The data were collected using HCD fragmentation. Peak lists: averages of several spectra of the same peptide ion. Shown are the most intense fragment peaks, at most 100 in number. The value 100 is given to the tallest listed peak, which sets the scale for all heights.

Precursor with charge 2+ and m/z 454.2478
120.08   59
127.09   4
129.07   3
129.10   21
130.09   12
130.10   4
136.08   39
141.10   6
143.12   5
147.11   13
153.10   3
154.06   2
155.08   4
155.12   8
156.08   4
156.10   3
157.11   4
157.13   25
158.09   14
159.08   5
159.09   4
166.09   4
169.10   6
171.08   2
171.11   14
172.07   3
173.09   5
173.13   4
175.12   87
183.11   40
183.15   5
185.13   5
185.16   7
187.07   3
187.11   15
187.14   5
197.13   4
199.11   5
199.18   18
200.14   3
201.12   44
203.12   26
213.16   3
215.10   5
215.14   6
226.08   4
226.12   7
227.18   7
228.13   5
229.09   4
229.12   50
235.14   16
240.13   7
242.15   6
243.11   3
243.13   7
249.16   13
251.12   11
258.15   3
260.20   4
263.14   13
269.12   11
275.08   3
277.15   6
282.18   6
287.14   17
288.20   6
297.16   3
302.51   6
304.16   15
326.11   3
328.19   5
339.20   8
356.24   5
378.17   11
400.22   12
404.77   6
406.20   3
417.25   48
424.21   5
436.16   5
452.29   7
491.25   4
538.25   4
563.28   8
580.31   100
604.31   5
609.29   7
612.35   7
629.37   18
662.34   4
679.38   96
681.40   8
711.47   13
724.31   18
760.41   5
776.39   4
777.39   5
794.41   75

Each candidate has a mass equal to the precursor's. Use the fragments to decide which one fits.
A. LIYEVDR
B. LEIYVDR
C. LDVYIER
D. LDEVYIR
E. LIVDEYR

Candidate C: LDVYIER. How many b and y ions does each candidate match? 3 for A, 3 for B, 9 for C, 5 for D and 3 for E.

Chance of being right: 99%
Assigned peaks: 136.08 imm(Y); 157.11 y1-H2O; 158.09 y1-NH3; 175.12 y1; 187.11 internal DV-CO; 201.12 a2; 215.10 internal DV; 215.14 internal IE-CO; 229.12 b2; 235.14 internal VY-CO; 243.13 internal IE; 249.16 internal YI-CO; 263.14 internal VY; 277.15 internal YI; 287.14 y2-NH3; 304.16 y2; 328.19 b3; 378.17 internal DVY; 400.22 y3-NH3; 406.20 internal YIE; 417.25 y3; 491.25 b4; 563.28 y4-NH3; 580.31 y4; 679.38 y5; 776.39 y6-H2O; 777.39 y6-NH3; 794.41 y6